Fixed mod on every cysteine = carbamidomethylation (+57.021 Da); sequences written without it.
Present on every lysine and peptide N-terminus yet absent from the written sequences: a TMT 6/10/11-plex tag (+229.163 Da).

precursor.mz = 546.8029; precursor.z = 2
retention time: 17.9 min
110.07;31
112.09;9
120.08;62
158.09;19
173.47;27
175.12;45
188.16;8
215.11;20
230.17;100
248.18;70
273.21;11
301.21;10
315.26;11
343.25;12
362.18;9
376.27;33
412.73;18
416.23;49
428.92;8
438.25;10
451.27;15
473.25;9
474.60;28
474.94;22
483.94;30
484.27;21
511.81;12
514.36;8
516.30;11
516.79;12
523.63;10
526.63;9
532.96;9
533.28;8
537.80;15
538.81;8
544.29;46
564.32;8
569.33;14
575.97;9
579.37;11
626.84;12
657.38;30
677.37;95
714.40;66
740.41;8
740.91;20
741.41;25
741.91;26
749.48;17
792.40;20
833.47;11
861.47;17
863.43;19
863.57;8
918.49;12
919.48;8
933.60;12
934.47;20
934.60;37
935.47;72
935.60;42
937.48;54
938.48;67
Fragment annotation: {"y1": 175.12, "y7": 677.37, "y8": 792.40, "b1": 301.21, "b2": 416.23, "b3": 473.25, "b4": 544.29, "b5": 657.38, "b6": 714.40, "b7": 861.47, "b8": 918.49, "y1-NH3": 158.09, "y2-NH3": 215.11, "y3-NH3": 362.18, "a1": 273.21, "a4": 516.30, "a7": 833.47, "precursor-H2O++": 537.80, "R-NH3 immonium": 112.09, "F immonium": 120.08, "intact tag": 230.17}
Sequence: ADGALGFGR
Reliability: 0.99
Alternative assignments: -
Mods: only the fixed ones
Chemical formula: C45[13C]4H78N13[15N]O14
Calculated monoisotopic mass: 1091.5926 Da
Share of listed intensity explained: 42%
Backbone bonds with an ion: 8 of 8
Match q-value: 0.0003
Organism: Chaetomium thermophilum
Stretches of unproven order: none

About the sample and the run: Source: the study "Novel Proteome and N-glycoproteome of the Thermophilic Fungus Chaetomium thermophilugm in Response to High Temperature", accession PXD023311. The sample was taken from Thermochaetoides thermophila. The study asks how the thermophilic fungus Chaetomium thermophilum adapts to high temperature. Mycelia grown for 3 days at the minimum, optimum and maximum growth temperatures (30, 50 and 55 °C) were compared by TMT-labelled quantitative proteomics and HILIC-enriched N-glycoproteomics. Sample conditions: strain: CGMCC 3.17990; material: mycelium; medium: CCM medium; time: 3 days growth; temperature: 30, 50 and 55 °C mixed in one TMT set; fraction: 7. The peptides result from digestion with trypsin. Acquisition: HCD on Q Exactive Plus.